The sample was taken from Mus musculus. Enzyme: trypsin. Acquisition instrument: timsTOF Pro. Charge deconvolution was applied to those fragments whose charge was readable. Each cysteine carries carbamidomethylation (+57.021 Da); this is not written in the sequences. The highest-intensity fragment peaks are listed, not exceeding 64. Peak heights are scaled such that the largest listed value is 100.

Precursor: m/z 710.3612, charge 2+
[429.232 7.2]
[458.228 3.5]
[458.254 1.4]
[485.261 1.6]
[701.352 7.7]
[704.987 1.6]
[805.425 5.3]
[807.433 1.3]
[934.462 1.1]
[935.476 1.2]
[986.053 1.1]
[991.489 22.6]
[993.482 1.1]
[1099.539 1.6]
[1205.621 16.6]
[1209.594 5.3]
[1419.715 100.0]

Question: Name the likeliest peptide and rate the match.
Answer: DVK[hydroxyisobutyryl]GESLFHSSK (fairly confident, 90%)

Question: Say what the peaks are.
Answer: b3+ (429.23) | y4+ (458.23) | precursor-H2O++ (701.35) | y7+ (805.43) | y8+ (934.46) | y9+ (991.49) | b9+ (1099.54) | y10+ (1205.62) | precursor+ (1419.72)

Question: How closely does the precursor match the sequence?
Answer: Calculated m/z 710.3594 implies an error of +2.6 ppm.

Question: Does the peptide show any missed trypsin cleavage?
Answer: Missed sites: 0.

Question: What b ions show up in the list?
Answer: b3 and b9.

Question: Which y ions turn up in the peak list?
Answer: y4, y7, y8, y9 and y10.